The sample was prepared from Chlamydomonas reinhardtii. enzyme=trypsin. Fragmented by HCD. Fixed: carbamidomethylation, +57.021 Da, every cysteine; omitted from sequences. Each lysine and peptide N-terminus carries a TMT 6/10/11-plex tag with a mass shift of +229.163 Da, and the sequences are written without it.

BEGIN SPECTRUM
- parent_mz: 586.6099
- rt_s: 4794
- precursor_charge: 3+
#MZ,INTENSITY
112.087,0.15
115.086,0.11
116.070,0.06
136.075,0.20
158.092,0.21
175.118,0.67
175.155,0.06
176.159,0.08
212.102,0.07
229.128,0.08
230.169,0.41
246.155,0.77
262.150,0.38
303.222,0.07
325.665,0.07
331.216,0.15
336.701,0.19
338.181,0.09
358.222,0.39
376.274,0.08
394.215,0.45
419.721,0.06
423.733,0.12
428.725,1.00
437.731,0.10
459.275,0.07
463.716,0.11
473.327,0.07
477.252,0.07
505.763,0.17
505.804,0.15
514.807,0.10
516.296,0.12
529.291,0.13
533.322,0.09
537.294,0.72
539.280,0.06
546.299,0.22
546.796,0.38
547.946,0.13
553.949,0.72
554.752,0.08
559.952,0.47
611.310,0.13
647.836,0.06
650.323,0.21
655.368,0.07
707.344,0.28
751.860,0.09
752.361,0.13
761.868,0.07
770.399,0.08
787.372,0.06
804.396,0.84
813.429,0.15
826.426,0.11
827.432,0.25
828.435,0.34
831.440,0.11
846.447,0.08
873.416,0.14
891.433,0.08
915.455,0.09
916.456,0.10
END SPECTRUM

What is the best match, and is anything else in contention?
TAGGRDS[Phospho]PGPNTYR [high]

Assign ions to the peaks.
112.09 imm. R-NH3 | 136.08 imm. Y | 158.09 y1-NH3 | 175.12 y1 | 212.10 internal PN | 230.17 tag ion | 303.22 a1 | 325.67 y5++ | 331.22 b1 | 336.70 b5++ | 338.18 y2 | 394.22 b6++ | 428.73 b7-H3PO4++ | 459.28 b3 | 477.25 b8-H3PO4++ | 505.76 b9-H3PO4++ | 516.30 b4 | 553.95 prec-H3PO4+++ | 554.75 b9++ | 611.31 b11-H3PO4++ | 650.32 y5 | 655.37 b5-NH3 | 707.34 y6 | 770.40 b6-NH3 | 787.37 y7-NH3 | 804.40 y7 | 873.42 y8-H3PO4

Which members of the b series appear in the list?
b1, b3, b4, b5, b6 and b9.

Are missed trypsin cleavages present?
Number missed: 1, directly after R5.